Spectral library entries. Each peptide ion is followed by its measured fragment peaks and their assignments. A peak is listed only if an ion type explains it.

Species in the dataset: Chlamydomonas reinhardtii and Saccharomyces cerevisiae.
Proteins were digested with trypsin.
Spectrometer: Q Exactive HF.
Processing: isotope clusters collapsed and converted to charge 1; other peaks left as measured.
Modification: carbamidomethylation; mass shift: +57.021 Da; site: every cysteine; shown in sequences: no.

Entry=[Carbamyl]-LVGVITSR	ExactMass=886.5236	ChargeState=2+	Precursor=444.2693
|M/Z|height|annotation|
|-----|-----|-----|
|72.081|0.50|imm. V|
|86.097|1.00|imm. L/I|
|112.087|0.04|imm. R-NH3|
|129.102|0.79|a1|
|157.097|0.88|b1|
|175.119|0.33|y1|
|185.165|0.26|int. VI-CO|
|187.144|0.05|int. IT-CO|
|213.158|0.07|int. VI|
|215.137|0.07|int. IT|
|228.169|0.05|a2|
|256.165|0.26|b2|
|262.148|0.07|y2|
|270.179|0.07|int. GVI|
|313.186|0.24|b3|
|346.169|0.06|y3-NH3|
|363.199|0.14|y3|
|371.227|0.04|int. GVIT|
|476.282|0.47|y4|
|575.349|0.11|y5|
|632.372|0.97|y6|
|731.437|0.27|y7|
END
P(correct): 90%

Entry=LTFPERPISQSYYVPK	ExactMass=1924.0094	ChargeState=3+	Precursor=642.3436
|M/Z|height|annotation|
|-----|-----|-----|
|136.076|0.29|imm. Y|
|147.113|0.16|y1|
|187.145|0.27|a2|
|197.129|0.21|b2-H2O|
|201.124|0.03|int. IS|
|215.140|0.21|b2|
|226.155|0.20|y2-H2O|
|244.166|1.00|y2|
|343.236|0.08|y3|
|344.197|0.11|b3-H2O|
|582.316|0.07|y10-H2O++|
|669.363|0.04|y5|
|733.890|0.03|y12++|
|756.391|0.05|y6|
|847.438|0.04|y14-NH3++|
|906.477|0.05|y15++|
|1563.818|0.75|y13|
|1710.887|0.18|y14|
END
P(correct): 99%